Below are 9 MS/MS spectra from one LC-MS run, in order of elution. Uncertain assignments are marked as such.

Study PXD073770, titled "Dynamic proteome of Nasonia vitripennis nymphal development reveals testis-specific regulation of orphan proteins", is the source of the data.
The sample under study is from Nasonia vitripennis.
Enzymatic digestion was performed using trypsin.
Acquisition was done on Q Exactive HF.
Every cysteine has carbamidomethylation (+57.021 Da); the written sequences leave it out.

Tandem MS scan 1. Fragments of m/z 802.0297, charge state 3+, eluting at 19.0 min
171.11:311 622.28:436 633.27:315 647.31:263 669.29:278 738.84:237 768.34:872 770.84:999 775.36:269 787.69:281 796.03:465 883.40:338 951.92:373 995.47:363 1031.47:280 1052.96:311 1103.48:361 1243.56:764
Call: TPTDSHTQTVAPDQQQAQEGSR and a sodium ion in place of a proton (+21.982 Da), position not fixed by the fragments
Confidence: possible
Peak identities: 171.11 -> a2 | 633.27 -> y11^2 | 647.31 -> y6 | 768.34 -> y21^3 | 775.36 -> y7 | 796.03 -> prec-H2O^3 | 883.40 -> y16^2 | 951.92 -> y17^2 | 995.47 -> y18^2 | 1031.47 -> y9 | 1052.96 -> y19^2 | 1103.48 -> y20^2

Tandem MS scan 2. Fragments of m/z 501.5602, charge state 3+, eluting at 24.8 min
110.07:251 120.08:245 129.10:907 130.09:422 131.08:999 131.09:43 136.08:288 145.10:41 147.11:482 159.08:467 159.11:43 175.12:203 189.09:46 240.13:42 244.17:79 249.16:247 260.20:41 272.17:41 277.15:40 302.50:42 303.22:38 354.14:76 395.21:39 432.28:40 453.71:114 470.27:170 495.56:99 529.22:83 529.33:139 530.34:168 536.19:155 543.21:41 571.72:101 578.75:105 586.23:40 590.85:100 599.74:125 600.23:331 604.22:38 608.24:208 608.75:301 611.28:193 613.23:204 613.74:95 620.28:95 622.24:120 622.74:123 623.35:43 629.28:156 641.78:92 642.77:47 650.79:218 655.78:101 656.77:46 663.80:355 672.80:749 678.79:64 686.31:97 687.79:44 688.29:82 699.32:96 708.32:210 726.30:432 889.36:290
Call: SASTVSEGQGEATLK plus a calcium ion in place of two protons (+37.947 Da), site not determined
Confidence: probable
Peak identities: 129.10 -> y1-H2O | 130.09 -> y1-NH3 | 131.08 -> a2 | 147.11 -> y1 | 159.08 -> b2 | 260.20 -> y2 | 432.28 -> y4 | 495.56 -> prec-H2O^3 | 529.22 -> y10^2 | 578.75 -> y11^2 | 620.28 -> y12-H2O^2 | 629.28 -> y12^2 | 663.80 -> y13-H2O^2 | 672.80 -> y13^2 | 699.32 -> y14-H2O^2 | 708.32 -> y14^2

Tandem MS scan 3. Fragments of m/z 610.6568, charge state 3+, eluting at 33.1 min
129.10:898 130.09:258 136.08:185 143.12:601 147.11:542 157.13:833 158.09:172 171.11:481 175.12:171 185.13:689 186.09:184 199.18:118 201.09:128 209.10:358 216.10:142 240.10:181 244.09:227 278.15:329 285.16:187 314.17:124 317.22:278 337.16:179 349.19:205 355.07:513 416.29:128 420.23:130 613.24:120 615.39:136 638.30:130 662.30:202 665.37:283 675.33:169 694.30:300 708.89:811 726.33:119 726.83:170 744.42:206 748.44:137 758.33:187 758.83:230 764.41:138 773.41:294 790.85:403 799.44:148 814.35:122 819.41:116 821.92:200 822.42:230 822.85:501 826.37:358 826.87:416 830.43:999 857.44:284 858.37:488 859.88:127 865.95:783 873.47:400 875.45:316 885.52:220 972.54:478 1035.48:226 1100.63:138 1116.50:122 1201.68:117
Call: VANESGATKVEEAQVGLK
Confidence: confident
Peak identities: 129.10 -> y1-H2O | 130.09 -> y1-NH3 | 143.12 -> a2 | 147.11 -> y1 | 158.09 -> AN-CO internal | 171.11 -> b2 | 186.09 -> AN internal | 201.09 -> EA internal | 216.10 -> SGA internal | 244.09 -> NE internal | 285.16 -> b3 | 317.22 -> y3 | 416.29 -> y4 | 665.37 -> y13^2 | 708.89 -> y14^2 | 744.42 -> y7 | 764.41 -> y15-H2O^2 | 773.41 -> y15^2 | 821.92 -> y16-NH3^2 | 822.42 -> y16-NH3^2 iso1 | 830.43 -> y16^2 | 857.44 -> y17-NH3^2 | 865.95 -> y17^2 | 873.47 -> y8 | 972.54 -> y9 | 1100.63 -> y10 | 1201.68 -> y11

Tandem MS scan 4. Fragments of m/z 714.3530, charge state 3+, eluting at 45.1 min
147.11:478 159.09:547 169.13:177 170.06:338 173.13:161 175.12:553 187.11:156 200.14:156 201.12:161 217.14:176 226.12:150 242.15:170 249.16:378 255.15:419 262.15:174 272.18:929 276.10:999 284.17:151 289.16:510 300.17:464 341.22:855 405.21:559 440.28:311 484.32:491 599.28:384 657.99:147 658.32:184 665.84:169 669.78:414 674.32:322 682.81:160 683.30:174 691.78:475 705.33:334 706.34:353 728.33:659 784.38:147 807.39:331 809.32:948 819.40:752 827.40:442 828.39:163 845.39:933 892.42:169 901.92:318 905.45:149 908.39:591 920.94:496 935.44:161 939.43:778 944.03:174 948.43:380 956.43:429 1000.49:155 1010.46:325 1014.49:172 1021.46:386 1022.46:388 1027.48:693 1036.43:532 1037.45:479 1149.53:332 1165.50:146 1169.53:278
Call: LWGGGKGENTLAEVEGHTER as its M+1 isotope
Confidence: confident
Peak identities: 159.09 -> imm. W | 175.12 -> y1 | 272.18 -> a2 | 300.17 -> b2 | 405.21 -> y3 | 599.28 -> y5 | 728.33 -> y6 | 827.40 -> y7 | 892.42 -> y17^2 | 920.94 -> y18^2 | 939.43 -> y8-NH3 | 956.43 -> y8 | 1000.49 -> b10 | 1010.46 -> y9-NH3 | 1027.48 -> y9

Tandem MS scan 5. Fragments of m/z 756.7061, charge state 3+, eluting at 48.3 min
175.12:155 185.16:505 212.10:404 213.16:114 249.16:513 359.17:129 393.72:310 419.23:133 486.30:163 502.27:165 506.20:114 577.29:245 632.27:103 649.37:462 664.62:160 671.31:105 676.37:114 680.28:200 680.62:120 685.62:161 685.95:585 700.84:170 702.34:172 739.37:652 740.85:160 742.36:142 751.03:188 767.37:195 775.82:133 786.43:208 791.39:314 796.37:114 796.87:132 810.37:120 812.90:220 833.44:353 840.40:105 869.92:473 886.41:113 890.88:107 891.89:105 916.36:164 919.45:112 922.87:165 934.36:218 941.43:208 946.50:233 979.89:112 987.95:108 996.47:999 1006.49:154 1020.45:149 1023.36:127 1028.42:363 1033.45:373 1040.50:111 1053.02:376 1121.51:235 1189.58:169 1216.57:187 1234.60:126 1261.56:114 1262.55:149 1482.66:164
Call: YLN[Ammonia-loss]GVNFPGRDEHHYITPR
Confidence: likely
Peak identities: 175.12 -> y1 | 249.16 -> a2 | 359.17 -> NFP internal | 393.72 -> y6^2 | 486.30 -> y4 | 649.37 -> y5 | 702.34 -> y18^3 | 739.37 -> y12^2 | 751.03 -> prec-NH3^3 | 786.43 -> y6 | 810.37 -> b14^2 | 812.90 -> y13^2 | 869.92 -> y14^2 | 891.89 -> b15^2 | 919.45 -> y15^2 | 987.95 -> y17-NH3^2 | 996.47 -> y17^2 | 1053.02 -> y18^2 | 1216.57 -> b11 | 1482.66 -> b13

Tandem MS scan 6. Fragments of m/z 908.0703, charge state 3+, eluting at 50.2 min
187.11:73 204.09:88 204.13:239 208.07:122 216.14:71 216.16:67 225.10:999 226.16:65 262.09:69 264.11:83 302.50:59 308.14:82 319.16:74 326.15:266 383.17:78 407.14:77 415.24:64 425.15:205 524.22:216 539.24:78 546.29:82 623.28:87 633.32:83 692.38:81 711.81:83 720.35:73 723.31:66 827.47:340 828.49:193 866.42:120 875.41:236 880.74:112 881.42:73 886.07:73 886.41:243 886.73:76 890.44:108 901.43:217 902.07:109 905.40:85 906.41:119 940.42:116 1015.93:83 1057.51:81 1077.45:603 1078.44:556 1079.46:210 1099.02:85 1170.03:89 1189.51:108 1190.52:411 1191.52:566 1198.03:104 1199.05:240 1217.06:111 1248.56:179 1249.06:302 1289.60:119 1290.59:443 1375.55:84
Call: SHTGPVLCLAM[Oxidation]DSNGSHCFSGGLDGK as its M+2 isotope
Confidence: probable
Peak identities: 187.11 -> y2-NH3 | 204.13 -> y2 | 225.10 -> b2 | 308.14 -> b3-H2O | 319.16 -> y3 | 326.15 -> b3 | 383.17 -> b4 | 539.24 -> y10^2 | 546.29 -> y6 | 633.32 -> y7 | 692.38 -> b7 | 711.81 -> y14^2 | 886.07 -> prec-CH4SO^3 | 886.41 -> prec-CH4SO^3 iso1 | 940.42 -> y9 | 1189.51 -> y23-NH3^2 | 1198.03 -> y23^2 | 1248.56 -> y24^2 | 1249.06 -> y24^2 iso1

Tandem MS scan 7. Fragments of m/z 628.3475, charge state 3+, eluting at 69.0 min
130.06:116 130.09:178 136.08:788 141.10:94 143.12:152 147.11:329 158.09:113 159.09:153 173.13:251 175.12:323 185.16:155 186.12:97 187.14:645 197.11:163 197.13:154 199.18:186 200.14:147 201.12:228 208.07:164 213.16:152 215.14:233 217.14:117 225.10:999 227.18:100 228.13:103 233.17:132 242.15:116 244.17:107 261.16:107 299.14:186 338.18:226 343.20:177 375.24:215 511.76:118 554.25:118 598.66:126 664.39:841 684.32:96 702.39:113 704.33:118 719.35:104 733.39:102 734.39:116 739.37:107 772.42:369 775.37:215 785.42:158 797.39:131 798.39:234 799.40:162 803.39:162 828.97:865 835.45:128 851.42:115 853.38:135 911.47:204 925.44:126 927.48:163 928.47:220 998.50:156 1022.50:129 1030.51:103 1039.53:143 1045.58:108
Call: SHLTDLRDLQVLDLSR as its M+2 isotope
Confidence: probable
Peak identities: 158.09 -> y1-NH3 | 175.12 -> y1 | 197.11 -> a2 | 225.10 -> b2 | 338.18 -> b3 | 343.20 -> y6-NH3^2 | 375.24 -> y3 | 554.25 -> b5 | 598.66 -> y15^3 | 664.39 -> y11^2 | 772.42 -> y13^2 | 828.97 -> y14^2

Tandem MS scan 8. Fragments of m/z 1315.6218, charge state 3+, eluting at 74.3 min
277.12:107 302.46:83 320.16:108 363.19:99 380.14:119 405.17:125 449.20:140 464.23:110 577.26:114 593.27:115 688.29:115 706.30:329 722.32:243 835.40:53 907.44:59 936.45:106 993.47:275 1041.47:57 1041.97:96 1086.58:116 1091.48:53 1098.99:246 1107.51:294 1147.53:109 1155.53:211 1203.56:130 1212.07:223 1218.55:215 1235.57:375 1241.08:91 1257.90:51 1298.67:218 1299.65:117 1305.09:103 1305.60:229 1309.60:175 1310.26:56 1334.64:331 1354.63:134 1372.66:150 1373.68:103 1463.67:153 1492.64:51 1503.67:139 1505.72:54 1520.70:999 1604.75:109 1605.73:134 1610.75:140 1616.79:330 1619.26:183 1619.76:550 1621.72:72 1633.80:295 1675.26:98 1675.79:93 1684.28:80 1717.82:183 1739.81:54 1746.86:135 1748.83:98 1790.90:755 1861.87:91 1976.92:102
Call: TAFEQEPDLNKVHDLNDDDLIGEVQNGTIEETSEK as its M+2 isotope
Confidence: confident
Peak identities: 277.12 -> FE internal | 320.16 -> b3 | 363.19 -> y3 | 405.17 -> FEQ internal | 449.20 -> b4 | 464.23 -> y4 | 577.26 -> b5 | 593.27 -> y5 | 688.29 -> b6-H2O | 706.30 -> b6 | 722.32 -> y6 | 835.40 -> y7 | 936.45 -> y8 | 993.47 -> y9 | 1041.47 -> b18^2 | 1041.97 -> b18^2 iso1 | 1098.99 -> b19^2 | 1107.51 -> y10 | 1155.53 -> b20^2 | 1203.56 -> b21-NH3^2 | 1212.07 -> b21^2 | 1218.55 -> y11-NH3 | 1235.57 -> y11 | 1305.09 -> b23^2 | 1334.64 -> y12 | 1354.63 -> b24^2 | 1372.66 -> b12 | 1463.67 -> y13 | 1503.67 -> y14-NH3 | 1520.70 -> y14 | 1610.75 -> y29-NH3^2 | 1616.79 -> y15-NH3 | 1619.26 -> y29^2 | 1619.76 -> y29^2 iso1 | 1633.80 -> y15 | 1675.26 -> y30-NH3^2 | 1675.79 -> b30^2 | 1746.86 -> y16 | 1861.87 -> y17 | 1976.92 -> y18

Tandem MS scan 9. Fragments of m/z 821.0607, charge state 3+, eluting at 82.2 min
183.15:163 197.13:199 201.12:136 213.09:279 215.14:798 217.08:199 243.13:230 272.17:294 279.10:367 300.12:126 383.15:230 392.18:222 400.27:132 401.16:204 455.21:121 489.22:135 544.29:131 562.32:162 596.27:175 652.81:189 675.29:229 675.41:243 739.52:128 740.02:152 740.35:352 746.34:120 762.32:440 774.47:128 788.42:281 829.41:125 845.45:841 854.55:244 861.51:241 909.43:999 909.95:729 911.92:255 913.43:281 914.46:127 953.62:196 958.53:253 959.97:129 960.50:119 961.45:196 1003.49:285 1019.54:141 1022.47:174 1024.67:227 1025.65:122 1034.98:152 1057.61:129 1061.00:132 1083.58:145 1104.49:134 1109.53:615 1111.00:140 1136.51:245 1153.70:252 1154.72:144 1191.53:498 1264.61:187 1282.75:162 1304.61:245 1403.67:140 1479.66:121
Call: EIPDSTPLEDVKNLFSGEGCPR as its M+1 isotope
Confidence: confident
Peak identities: 215.14 -> a2 | 243.13 -> b2 | 272.17 -> y2 | 300.12 -> PDS internal | 401.16 -> PDST internal | 455.21 -> b4 | 489.22 -> y4 | 675.29 -> y6 | 740.02 -> y20^3 | 740.35 -> b7 | 762.32 -> y7 | 909.43 -> y16^2 | 913.43 -> b17-NH3^2 | 959.97 -> y17^2 | 1003.49 -> y18^2 | 1022.47 -> y9 | 1061.00 -> y19^2 | 1109.53 -> y20^2 | 1136.51 -> y10 | 1264.61 -> y11